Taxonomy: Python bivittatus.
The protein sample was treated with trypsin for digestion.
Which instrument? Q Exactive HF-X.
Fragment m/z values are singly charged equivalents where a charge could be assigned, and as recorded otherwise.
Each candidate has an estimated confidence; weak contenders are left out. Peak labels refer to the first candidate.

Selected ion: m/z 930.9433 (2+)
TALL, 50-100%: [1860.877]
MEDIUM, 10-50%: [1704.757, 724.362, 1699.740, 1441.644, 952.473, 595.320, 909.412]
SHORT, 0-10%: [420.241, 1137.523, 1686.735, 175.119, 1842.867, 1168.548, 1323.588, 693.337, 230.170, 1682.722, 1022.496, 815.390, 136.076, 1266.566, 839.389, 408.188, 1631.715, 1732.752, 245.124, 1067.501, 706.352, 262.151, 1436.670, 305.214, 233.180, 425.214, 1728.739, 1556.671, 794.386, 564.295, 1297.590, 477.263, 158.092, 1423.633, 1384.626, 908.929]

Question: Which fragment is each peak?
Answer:
136.076  imm(Y)
158.092  y1-NH3
175.119  y1
245.124  y2-NH3
262.151  y2
305.214  tag ion
408.188  y3-NH3
420.241  b1
425.214  y3
477.263  b2
564.295  b3
595.320  y5
693.337  b4
706.352  y6-H2O
724.362  y6
794.386  b5
839.389  y7
909.412  b6
952.473  y8
1022.496  b7
1067.501  y9
1137.523  b8
1168.548  y10
1266.566  b9
1297.590  y11
1323.588  b10
1384.626  y12
1423.633  y13-H2O
1436.670  b11
1441.644  y13
1860.877  prec

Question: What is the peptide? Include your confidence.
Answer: [TMTpro]-N[Deamidated]GSETDIDEGLYSR
Conf.: 99%
Also possible: n/a

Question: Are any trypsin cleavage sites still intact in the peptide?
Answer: The peptide contains none.

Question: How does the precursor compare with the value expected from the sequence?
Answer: The theoretical m/z is 930.9428, which gives an error of +0.6 ppm.

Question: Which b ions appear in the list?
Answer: b1, b2, b3, b4, b5, b6, b7, b8, b9, b10 and b11.